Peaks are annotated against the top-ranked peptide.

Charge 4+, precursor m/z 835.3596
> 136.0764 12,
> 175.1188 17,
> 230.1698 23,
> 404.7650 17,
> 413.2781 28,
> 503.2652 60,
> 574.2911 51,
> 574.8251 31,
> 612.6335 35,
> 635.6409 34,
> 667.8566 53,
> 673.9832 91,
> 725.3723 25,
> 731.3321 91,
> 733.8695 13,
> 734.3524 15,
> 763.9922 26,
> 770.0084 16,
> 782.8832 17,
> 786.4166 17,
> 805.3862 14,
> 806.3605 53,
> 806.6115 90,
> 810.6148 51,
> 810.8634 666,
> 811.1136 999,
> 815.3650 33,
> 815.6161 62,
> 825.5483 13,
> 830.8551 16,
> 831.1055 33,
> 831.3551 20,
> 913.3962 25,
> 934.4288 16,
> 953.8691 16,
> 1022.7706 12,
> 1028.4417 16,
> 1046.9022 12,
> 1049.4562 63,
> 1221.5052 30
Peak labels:
175.1188,y1 +R
825.5483,y5
413.2781,y5^2
574.8251,y7^2 +YC(cam)
667.8566,y9^2 +GE
725.3723,y10^2 +D
782.8832,y11^2 +D
574.2911,y12^3 +R
612.6335,y13^3 +D
763.9922,y17^3
503.2652,b3 +(tmt)-SAD
734.3524,b6 +GSS
805.3862,b7 +A
934.4288,b8 +E
1049.4562,b9 +D
1221.5052,b11 +GD
404.7650,y5-NH3^2
953.8691,b17-H3PO4^2
1046.9022,b19-H3PO4^2
810.8634,p-H3PO4^4
830.8551,p-H2O^4
831.1055,p-NH3^4
136.0764,immonium Y
230.1698,intact tag
811.1136,p-H3PO4^4 13C
831.3551,p-NH3^4 13C
Suggested sequence: (tmt)-SADGSSAEDGDDS(ph)DRDDGEYC(cam)PPVK(tmt)R, almost certain
PTMs: a TMT 6/10/11-plex tag on the N-terminus, phosphorylation on S13, carbamidomethylation on C21 and a TMT 6/10/11-plex tag on K25 | Theoretical neutral mass: 3337.4084 Da | Share of listed intensity explained: 79% | Cleavages seen: 14 of 25 | Source protein: Ran-binding protein 3 (ranbp3b, Q6PCR4) | Residues: 28-53

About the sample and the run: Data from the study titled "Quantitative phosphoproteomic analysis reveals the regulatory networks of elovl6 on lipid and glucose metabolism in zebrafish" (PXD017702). Source organism: Danio rerio. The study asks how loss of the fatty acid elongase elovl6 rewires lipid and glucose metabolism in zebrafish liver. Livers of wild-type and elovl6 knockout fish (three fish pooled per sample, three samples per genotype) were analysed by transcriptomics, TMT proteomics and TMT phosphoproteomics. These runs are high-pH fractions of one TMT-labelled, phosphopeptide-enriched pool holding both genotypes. Experimental condition: material: liver; extract: IMAC phosphopeptide enrichment; tmt mix: wild type and elovl6 knockout livers. Proteolysis: trypsin. Mass spectrometer Q Exactive Plus, fragmentation HCD.